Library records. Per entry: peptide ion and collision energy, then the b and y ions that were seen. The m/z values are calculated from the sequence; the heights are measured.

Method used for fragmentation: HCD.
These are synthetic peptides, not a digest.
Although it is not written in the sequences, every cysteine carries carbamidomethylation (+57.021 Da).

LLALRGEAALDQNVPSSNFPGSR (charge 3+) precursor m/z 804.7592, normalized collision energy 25
175.119 ... 1.1 = y1
227.175 ... 2.6 = b2
262.151 ... 0.5 = y2
298.213 ... 1.5 = b3
416.225 ... 13.6 = y4
448.272 ... 1.5 = b9(2+)
474.730 ... 39.4 = y9(2+)
504.814 ... 1.7 = b10(2+)
524.265 ... 3.8 = y10(2+)
562.327 ... 5.7 = b11(2+)
563.294 ... 2.4 = y5
567.398 ... 1.8 = b5
626.356 ... 10.5 = b12(2+)
677.337 ... 2.4 = y6
683.378 ... 28.9 = b13(2+)
732.912 ... 33.4 = b14(2+)
753.462 ... 2.5 = b7
764.369 ... 3.3 = y7
824.499 ... 4.0 = b8
851.401 ... 5.7 = y8
895.536 ... 9.3 = b9
948.453 ... 100.0 = y9
1008.620 ... 11.0 = b10
1047.522 ... 3.1 = y10
1093.551 ... 1.6 = y21(2+)
1123.647 ... 8.0 = b11
1161.565 ... 2.2 = y11
1251.706 ... 2.4 = b12
1365.749 ... 3.4 = b13
1464.817 ... 10.1 = b14

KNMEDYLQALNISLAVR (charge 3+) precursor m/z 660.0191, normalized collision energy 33
175.119 ... 100.0 = y1
274.187 ... 8.0 = y2
345.224 ... 16.4 = y3
447.705 ... 18.4 = b7(2+)
458.309 ... 22.8 = y4
503.228 ... 8.2 = b4
511.734 ... 22.0 = b8(2+)
545.341 ... 99.2 = y5
547.253 ... 23.2 = b9(2+)
618.255 ... 11.0 = b5
658.425 ... 48.8 = y6
772.468 ... 92.3 = y7
781.319 ... 52.5 = b6
885.552 ... 28.9 = y8
894.403 ... 34.3 = b7
956.589 ... 37.7 = y9
1022.461 ... 13.5 = b8
1093.498 ... 29.2 = b9

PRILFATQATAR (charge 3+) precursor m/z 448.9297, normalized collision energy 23
174.106 ... 1.2 = y3(2+)
175.119 ... 4.1 = y1
209.624 ... 1.8 = y4(2+)
240.668 ... 2.8 = b4(2+)
246.156 ... 6.4 = y2
254.161 ... 2.5 = b2
273.653 ... 9.7 = y5(2+)
314.202 ... 8.9 = b5(2+)
324.177 ... 21.7 = y6(2+)
347.204 ... 34.7 = y3
349.721 ... 18.2 = b6(2+)
359.696 ... 1.5 = y7(2+)
367.245 ... 2.0 = b3
400.245 ... 20.8 = b7(2+)
418.241 ... 100.0 = y4
433.230 ... 1.1 = y8(2+)
464.274 ... 12.6 = b8(2+)
480.329 ... 18.2 = b4
499.793 ... 4.7 = b9(2+)
546.299 ... 53.7 = y5
550.317 ... 0.4 = b10(2+)
627.398 ... 23.2 = b5
647.347 ... 17.4 = y6
698.435 ... 47.0 = b6
718.384 ... 4.9 = y7
799.482 ... 11.0 = b7
865.453 ... 0.7 = y8
927.541 ... 1.9 = b8

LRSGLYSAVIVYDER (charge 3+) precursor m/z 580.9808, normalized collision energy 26
175.119 ... 4.2 = y1
270.192 ... 0.7 = b2
291.630 ... 1.2 = y4(2+)
304.162 ... 35.7 = y2
341.164 ... 5.8 = y5(2+)
345.700 ... 0.9 = b6(2+)
357.224 ... 0.3 = b3
389.216 ... 5.0 = b7(2+)
397.706 ... 6.3 = y6(2+)
414.246 ... 0.3 = b4
419.188 ... 15.7 = y3
424.735 ... 22.6 = b8(2+)
447.240 ... 1.7 = y7(2+)
474.269 ... 20.0 = b9(2+)
527.330 ... 5.2 = b5
530.811 ... 6.8 = b10(2+)
580.345 ... 1.2 = b11(2+)
582.252 ... 85.4 = y4
681.320 ... 100.0 = y5
690.393 ... 8.1 = b6
736.375 ... 0.3 = y13(2+)
777.425 ... 10.8 = b7
794.404 ... 78.3 = y6
848.462 ... 69.7 = b8
893.473 ... 15.1 = y7
947.531 ... 62.8 = b9
964.510 ... 3.4 = y8
1051.542 ... 1.4 = y9
1060.615 ... 14.5 = b10
1159.683 ... 1.4 = b11

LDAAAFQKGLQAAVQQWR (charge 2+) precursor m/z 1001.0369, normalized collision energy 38
175.119 ... 24.5 = y1
229.118 ... 38.2 = b2
300.155 ... 56.2 = b3
361.198 ... 14.8 = y2
371.193 ... 26.8 = b4
442.230 ... 18.6 = b5
489.257 ... 11.8 = y3
589.298 ... 5.8 = b6
617.315 ... 18.6 = y4
642.862 ... 8.3 = y11(2+)
643.349 ... 8.4 = b13(2+)
716.384 ... 15.4 = y5
780.426 ... 3.4 = y13(2+)
787.421 ... 22.5 = y6
815.944 ... 1.2 = y14(2+)
858.458 ... 34.0 = y7
886.981 ... 2.8 = y16(2+)
902.473 ... 6.1 = b9
986.517 ... 35.4 = y8
1015.557 ... 1.1 = b10
1099.601 ... 19.1 = y9
1156.622 ... 100.0 = y10
1284.717 ... 44.5 = y11
1412.776 ... 19.5 = y12
1559.844 ... 9.7 = y13
1630.881 ... 3.3 = y14

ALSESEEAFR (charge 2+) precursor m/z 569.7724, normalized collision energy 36
175.119 ... 20.9 = y1
185.128 ... 43.6 = b2
272.160 ... 8.2 = b3
322.187 ... 8.5 = y2
369.674 ... 0.5 = y6(2+)
393.224 ... 24.7 = y3
401.203 ... 0.3 = b4
434.196 ... 0.2 = y7(2+)
488.235 ... 0.3 = b5
522.267 ... 27.4 = y4
651.310 ... 16.5 = y5
738.342 ... 64.2 = y6
867.384 ... 20.1 = y7
954.416 ... 100.0 = y8
1067.500 ... 1.3 = y9

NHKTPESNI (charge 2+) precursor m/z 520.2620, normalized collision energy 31
132.102 ... 25.2 = y1
246.145 ... 36.4 = y2
252.109 ... 100.0 = b2
397.693 ... 33.7 = b7(2+)
454.715 ... 22.6 = b8(2+)
481.252 ... 67.7 = b4
559.272 ... 39.4 = y5
707.347 ... 26.7 = b6
788.415 ... 51.7 = y7
794.379 ... 14.0 = b7

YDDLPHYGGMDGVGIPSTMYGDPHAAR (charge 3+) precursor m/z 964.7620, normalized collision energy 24
175.119 ... 11.9 = y1
246.156 ... 2.8 = y2
276.156 ... 7.0 = y5(2+)
317.193 ... 3.4 = y3
394.124 ... 7.1 = b3
443.712 ... 2.9 = y8(2+)
507.209 ... 4.3 = b4
551.305 ... 33.1 = y5
559.756 ... 4.3 = y10(2+)
651.798 ... 100.0 = y12(2+)
661.261 ... 3.5 = b12(2+)
666.332 ... 2.5 = y6
708.340 ... 3.6 = y13(2+)
710.796 ... 4.4 = b13(2+)
723.353 ... 16.3 = y7
736.851 ... 2.7 = y14(2+)
739.306 ... 25.9 = b14(2+)
741.320 ... 2.0 = b6
795.848 ... 14.7 = b15(2+)
886.417 ... 20.9 = y8
904.384 ... 2.7 = b7
938.415 ... 2.3 = b18(2+)
994.951 ... 1.9 = y20(2+)
1017.457 ... 9.4 = y9
1118.505 ... 4.2 = y10
1149.467 ... 1.8 = b10
1193.539 ... 4.6 = y23(2+)
1205.537 ... 5.8 = y11
1264.494 ... 4.4 = b11
1302.590 ... 76.8 = y12
1321.515 ... 4.3 = b12
1420.584 ... 5.6 = b13
1472.695 ... 2.3 = y14
1477.605 ... 20.3 = b14
1590.689 ... 36.4 = b15

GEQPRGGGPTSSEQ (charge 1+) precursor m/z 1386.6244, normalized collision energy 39
147.076 ... 31.5 = y1
187.071 ... 52.7 = b2
315.130 ... 87.6 = b3
412.183 ... 21.2 = b4
450.183 ... 25.3 = y4
568.284 ... 100.0 = b5
625.305 ... 27.9 = b6
648.284 ... 78.2 = y6
682.327 ... 31.3 = b7
705.305 ... 34.8 = y7
739.348 ... 31.5 = b8
819.348 ... 16.9 = y9
1072.502 ... 92.5 = y11
1111.513 ... 24.2 = b12
1200.560 ... 69.2 = y12
1240.555 ... 76.2 = b13

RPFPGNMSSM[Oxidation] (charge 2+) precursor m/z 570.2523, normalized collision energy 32
166.053 ... 100.0 = y1
253.085 ... 68.8 = y2
254.161 ... 35.1 = b2
335.177 ... 4.1 = b6(2+)
340.117 ... 9.1 = y3
401.230 ... 42.7 = b3
471.158 ... 3.5 = y4
487.729 ... 1.8 = b9(2+)
498.282 ... 2.2 = b4
555.304 ... 7.4 = b5
669.347 ... 52.1 = b6
739.275 ... 13.7 = y7
800.387 ... 35.4 = b7
886.343 ... 5.1 = y8
887.419 ... 49.3 = b8
974.451 ... 34.5 = b9